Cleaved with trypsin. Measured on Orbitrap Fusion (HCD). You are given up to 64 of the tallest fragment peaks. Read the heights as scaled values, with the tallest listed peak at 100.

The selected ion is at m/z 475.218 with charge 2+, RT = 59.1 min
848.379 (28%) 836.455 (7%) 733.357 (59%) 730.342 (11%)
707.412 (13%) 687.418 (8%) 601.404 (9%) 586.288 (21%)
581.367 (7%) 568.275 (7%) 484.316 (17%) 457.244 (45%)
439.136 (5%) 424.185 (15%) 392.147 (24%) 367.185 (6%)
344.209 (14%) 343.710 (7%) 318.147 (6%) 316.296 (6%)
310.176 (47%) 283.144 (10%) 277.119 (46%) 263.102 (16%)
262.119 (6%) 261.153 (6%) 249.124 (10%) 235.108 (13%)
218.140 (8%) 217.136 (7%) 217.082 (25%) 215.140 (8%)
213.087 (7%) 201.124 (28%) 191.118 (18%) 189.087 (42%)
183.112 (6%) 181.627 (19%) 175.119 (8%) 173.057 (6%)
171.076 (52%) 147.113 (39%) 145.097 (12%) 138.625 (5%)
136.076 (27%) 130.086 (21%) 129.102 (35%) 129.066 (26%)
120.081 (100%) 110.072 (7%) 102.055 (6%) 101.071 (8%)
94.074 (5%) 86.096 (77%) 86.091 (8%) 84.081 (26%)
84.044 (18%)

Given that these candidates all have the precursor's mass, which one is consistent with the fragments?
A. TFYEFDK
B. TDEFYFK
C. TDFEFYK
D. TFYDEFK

Candidate C: TDFEFYK.

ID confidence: 0.99
Peaks accounted for:
| m/z | ion |
|---|---|
| 84.04 | E-H2O immonium |
| 84.08 | K-NH3 immonium |
| 102.06 | E immonium |
| 120.08 | F immonium |
| 129.10 | y1-H2O |
| 130.09 | y1-NH3 |
| 136.08 | Y immonium |
| 147.11 | y1 |
| 189.09 | a2 |
| 217.08 | b2 |
| 235.11 | int DF-CO |
| 249.12 | int FE-CO |
| 263.10 | int DF |
| 277.12 | int FE |
| 310.18 | y2 |
| 367.19 | y5^2 |
| 392.15 | int DFE |
| 424.19 | int FEF |
| 457.24 | y3 |
| 568.28 | y4-H2O |
| 586.29 | y4 |
| 733.36 | y5 |
| 848.38 | y6 |